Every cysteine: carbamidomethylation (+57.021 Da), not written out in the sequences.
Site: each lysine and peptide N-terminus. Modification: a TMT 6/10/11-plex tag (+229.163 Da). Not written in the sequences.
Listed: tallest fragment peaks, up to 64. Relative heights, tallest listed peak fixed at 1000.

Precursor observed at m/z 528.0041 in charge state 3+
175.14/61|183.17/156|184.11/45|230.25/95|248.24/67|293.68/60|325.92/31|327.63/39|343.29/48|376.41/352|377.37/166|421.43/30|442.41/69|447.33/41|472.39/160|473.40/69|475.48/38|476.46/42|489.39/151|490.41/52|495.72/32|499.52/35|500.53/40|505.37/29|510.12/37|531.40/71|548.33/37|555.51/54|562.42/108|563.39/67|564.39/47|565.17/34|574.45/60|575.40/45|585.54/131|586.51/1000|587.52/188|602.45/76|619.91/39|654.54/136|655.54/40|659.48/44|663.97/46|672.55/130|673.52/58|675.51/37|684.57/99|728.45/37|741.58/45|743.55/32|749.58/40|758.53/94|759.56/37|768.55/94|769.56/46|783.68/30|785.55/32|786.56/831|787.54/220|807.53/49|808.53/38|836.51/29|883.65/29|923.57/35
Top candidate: LEISNPIPIK
Match probability: 0.99
Competing matches: nothing close
Modified residues: only the fixed ones | Calculated monoisotopic mass: 1580.9907 Da | Bonds covered: 9 of 9 | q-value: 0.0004 | Protein match: Unconventional myosin-XVIIIa (MYO18A, Q92614) | Organism: Homo sapiens | Observed mass: 1580.990 Da
Ions assigned:
175.14/61 (unassigned)|183.17/156 (unassigned)|184.11/45 (unassigned)|230.25/95 (unassigned)|248.24/67 (unassigned)|293.68/60 (unassigned)|325.92/31 (unassigned)|327.63/39 (unassigned)|343.29/48 (b1)|376.41/352 (y1)|377.37/166 (unassigned)|421.43/30 (unassigned)|442.41/69 (unassigned)|447.33/41 (unassigned)|472.39/160 (b2)|473.40/69 (b2 iso1)|475.48/38 (unassigned)|476.46/42 (unassigned)|489.39/151 (y2)|490.41/52 (y2 iso1)|495.72/32 (unassigned)|499.52/35 (unassigned)|500.53/40 (unassigned)|505.37/29 (unassigned)|510.12/37 (unassigned)|531.40/71 (unassigned)|548.33/37 (unassigned)|555.51/54 (unassigned)|562.42/108 (unassigned)|563.39/67 (unassigned)|564.39/47 (unassigned)|565.17/34 (unassigned)|574.45/60 (unassigned)|575.40/45 (unassigned)|585.54/131 (b3)|586.51/1000 (y3)|587.52/188 (y3 iso1)|602.45/76 (unassigned)|619.91/39 (unassigned)|654.54/136 (b4-H2O)|655.54/40 (b4-H2O iso1)|659.48/44 (unassigned)|663.97/46 (unassigned)|672.55/130 (b4)|673.52/58 (b4 iso1)|675.51/37 (unassigned)|684.57/99 (unassigned)|728.45/37 (unassigned)|741.58/45 (unassigned)|743.55/32 (unassigned)|749.58/40 (unassigned)|758.53/94 (a5)|759.56/37 (unassigned)|768.55/94 (b5-H2O)|769.56/46 (unassigned)|783.68/30 (unassigned)|785.55/32 (unassigned)|786.56/831 (b5)|787.54/220 (b5 iso1)|807.53/49 (unassigned)|808.53/38 (unassigned)|836.51/29 (unassigned)|883.65/29 (b6)|923.57/35 (unassigned)

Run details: The material is from Homo sapiens. The proteins were cleaved with trypsin. Spectra were recorded on Orbitrap Fusion using HCD fragmentation. Fragment tolerance: 0.5 m/z.